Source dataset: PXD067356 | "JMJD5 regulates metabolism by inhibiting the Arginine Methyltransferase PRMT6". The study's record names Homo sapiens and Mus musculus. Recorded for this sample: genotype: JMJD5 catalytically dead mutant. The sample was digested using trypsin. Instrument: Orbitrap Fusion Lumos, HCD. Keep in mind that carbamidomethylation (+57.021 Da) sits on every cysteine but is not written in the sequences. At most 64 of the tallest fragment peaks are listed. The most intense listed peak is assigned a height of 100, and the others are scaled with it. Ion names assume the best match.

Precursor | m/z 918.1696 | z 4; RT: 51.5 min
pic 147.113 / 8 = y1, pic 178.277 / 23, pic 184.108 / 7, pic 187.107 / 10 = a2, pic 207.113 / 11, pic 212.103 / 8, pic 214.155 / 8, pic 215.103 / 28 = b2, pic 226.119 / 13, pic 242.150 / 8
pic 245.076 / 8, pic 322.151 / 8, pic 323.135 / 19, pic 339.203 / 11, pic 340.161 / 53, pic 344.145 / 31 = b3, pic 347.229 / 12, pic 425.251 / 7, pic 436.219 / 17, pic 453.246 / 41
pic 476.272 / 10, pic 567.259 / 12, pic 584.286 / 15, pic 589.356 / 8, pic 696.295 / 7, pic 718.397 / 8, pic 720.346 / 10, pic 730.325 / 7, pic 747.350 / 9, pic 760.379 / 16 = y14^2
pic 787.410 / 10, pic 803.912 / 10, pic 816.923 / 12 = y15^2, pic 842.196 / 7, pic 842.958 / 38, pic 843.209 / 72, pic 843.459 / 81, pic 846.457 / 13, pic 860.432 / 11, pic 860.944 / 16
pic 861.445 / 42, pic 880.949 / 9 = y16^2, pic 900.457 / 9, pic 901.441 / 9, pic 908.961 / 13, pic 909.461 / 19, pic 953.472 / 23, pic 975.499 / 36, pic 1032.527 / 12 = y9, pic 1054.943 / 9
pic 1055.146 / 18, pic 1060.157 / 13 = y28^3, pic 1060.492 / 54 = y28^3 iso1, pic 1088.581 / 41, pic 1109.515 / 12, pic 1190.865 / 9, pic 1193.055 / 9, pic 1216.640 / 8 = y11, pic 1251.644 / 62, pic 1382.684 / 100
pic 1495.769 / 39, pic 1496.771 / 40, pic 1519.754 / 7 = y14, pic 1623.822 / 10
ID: VDEFPLCGHMVSDEYEQLSSEALEAARICANK at M+1, 0.45 / VDEFPLCGHMVSDEYEQ[Deamidated]LSSEALEAARICANK, 0.30
Deamidation and a 13C precursor both add about 1 Da.